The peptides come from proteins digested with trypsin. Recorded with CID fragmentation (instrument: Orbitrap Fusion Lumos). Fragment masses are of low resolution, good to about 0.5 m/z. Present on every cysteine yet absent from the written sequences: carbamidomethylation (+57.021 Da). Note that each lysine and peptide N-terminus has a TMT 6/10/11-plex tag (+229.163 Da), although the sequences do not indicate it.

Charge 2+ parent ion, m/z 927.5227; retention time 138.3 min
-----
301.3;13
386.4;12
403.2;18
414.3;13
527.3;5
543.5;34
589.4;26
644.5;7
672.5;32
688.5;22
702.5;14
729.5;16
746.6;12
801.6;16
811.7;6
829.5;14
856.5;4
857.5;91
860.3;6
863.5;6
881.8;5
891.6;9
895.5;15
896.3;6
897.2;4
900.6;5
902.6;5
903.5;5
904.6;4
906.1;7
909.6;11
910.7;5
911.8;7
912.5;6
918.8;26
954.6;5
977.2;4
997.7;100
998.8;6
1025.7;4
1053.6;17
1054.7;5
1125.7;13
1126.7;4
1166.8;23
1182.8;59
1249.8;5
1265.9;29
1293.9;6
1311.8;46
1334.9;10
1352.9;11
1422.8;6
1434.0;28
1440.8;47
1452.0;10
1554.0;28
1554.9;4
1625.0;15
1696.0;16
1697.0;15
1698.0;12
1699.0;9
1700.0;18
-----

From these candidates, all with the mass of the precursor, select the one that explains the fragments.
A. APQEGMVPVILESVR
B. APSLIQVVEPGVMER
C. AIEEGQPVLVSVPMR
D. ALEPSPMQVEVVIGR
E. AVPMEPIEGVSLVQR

C, i.e. AIEEGQPVLVSVPMR. Number of matched b and y ions: 3 for A, 4 for B, 23 for C, 9 for D and 2 for E.

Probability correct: 0.99
Interpreted peaks:
* 403.2 = y(3)
* 589.4 = y(5)
* 688.5 = y(6)
* 801.6 = y(7)
* 900.6 = y(8)
* 997.7 = y(9)
* 1125.7 = y(10)
* 1182.8 = y(11)
* 1311.8 = y(12)
* 1440.8 = y(13)
* 1554.0 = y(14)
* 301.3 = b(1)
* 414.3 = b(2)
* 543.5 = b(3)
* 672.5 = b(4)
* 729.5 = b(5)
* 857.5 = b(6)
* 954.6 = b(7)
* 1053.6 = b(8)
* 1166.8 = b(9)
* 1265.9 = b(10)
* 1352.9 = b(11)
* 1452.0 = b(12)
* 1293.9 = y(12)-H2O
* 1422.8 = y(13)-H2O
* 1334.9 = b(11)-H2O
* 1434.0 = b(12)-H2O
* 386.4 = a(2)
* 644.5 = a(4)
* 829.5 = a(6)
* 1025.7 = a(8)
* 918.8 = p-H2O²⁺
* 998.8 = y(9) M+1
* 1054.7 = b(8) M+1
* 1126.7 = y(10) M+1
* 1554.9 = y(14) M+1